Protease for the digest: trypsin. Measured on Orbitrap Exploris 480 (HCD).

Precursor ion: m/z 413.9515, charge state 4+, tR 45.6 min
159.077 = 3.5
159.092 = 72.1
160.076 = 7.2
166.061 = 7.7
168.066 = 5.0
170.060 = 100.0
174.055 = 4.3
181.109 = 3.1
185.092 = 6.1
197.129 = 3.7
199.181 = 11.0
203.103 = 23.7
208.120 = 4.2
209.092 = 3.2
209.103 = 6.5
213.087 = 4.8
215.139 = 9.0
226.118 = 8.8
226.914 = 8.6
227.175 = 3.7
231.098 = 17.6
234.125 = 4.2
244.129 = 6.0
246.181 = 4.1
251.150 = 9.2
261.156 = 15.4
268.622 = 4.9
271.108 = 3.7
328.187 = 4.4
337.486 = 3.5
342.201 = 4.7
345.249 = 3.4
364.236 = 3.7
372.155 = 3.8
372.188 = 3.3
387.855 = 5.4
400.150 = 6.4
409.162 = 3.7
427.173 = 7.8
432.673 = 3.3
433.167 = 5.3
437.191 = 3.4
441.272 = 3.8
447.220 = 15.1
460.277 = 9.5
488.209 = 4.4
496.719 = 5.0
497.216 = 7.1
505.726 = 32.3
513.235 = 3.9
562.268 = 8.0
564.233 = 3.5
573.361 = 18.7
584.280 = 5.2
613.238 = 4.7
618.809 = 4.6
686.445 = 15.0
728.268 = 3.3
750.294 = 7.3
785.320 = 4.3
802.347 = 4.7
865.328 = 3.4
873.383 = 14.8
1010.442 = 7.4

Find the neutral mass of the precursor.
From (m/z − 1.00728) × 4 we get 1651.777 Da.

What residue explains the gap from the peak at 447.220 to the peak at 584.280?
Gap: 137.060 | Match: histidine (H) | Residue mass: 137.059

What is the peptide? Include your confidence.
WTEIIHAW[+31.9898]HGENK (90%)

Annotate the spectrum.
159.092 (imm. W), 505.726 (y8²⁺), 261.156 (y2), 447.220 (y4), 873.383 (y7), 562.268 (y9²⁺), 427.173 (internal-HAW[+31.9898]), 1010.442 (y8), 497.216 (y8-NH3²⁺), 244.129 (y2-NH3), 584.280 (y5), 496.719 (y8-H2O²⁺), 802.347 (y6), 618.809 (y10²⁺), 785.320 (y6-NH3), 364.236 (internal-IIH), 337.486 (y8³⁺), 564.233 (internal-HAW[+31.9898]H), 372.188 (y3-H2O)

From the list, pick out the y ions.
y2, y4, y5, y6, y7, y8, y9 and y10.